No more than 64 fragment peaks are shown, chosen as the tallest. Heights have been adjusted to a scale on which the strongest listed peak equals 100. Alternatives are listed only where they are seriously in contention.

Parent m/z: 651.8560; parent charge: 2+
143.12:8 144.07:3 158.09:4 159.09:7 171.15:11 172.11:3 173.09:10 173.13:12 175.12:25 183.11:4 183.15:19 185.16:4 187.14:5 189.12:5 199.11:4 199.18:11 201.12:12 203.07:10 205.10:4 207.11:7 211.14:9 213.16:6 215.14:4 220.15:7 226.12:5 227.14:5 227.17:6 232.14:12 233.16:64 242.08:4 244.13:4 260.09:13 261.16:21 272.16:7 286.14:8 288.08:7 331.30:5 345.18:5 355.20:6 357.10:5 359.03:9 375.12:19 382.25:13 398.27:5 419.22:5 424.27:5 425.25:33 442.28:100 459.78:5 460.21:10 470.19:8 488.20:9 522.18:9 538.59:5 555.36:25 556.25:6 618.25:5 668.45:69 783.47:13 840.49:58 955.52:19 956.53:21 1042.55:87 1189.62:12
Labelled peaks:
175.12 → y1 +R
232.14 → y2 +G
442.28 → y4 +PL
555.36 → y5 +I
668.45 → y6 +L
783.47 → y7 +D
840.49 → y8 +G
955.52 → y9 +D
1042.55 → y10 +S
1189.62 → y11 +F
261.16 → b2 +LF
158.09 → y1-NH3
424.27 → y4-H2O
425.25 → y4-NH3
233.16 → a2
183.15 → int(IP-CO)
199.18 → int(LI-CO)
203.07 → int(SD)
211.14 → int(IP)
227.17 → int(LI)
242.08 → int(SDG-H2O)
260.09 → int(SDG)
286.14 → int(GDL)
288.08 → int(DGD)
375.12 → int(SDGD)
956.53 → y9 iso1
Peptide matches:
1) LFSDGDLIPLGR - 99%
Elemental formula: C59H95N15O18; Precursor mass error: -0.4 ppm; Bond coverage: 10 of 11; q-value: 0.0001; Stretches of unproven order: P9-L10

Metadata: Sampled organism(s): Madurella mycetomatis. Experimental condition: strain: MM55; material: mycelia; treatment: iron limitation; time: 7 days; medium: iron-deplete yeast nitrogen base with glucose and glutamine, pH 6.5; extract: SDS lysate, FASP tryptic digest. Cleavage enzyme: trypsin. Tandem mass spectra were obtained on Q Exactive by means of HCD fragmentation.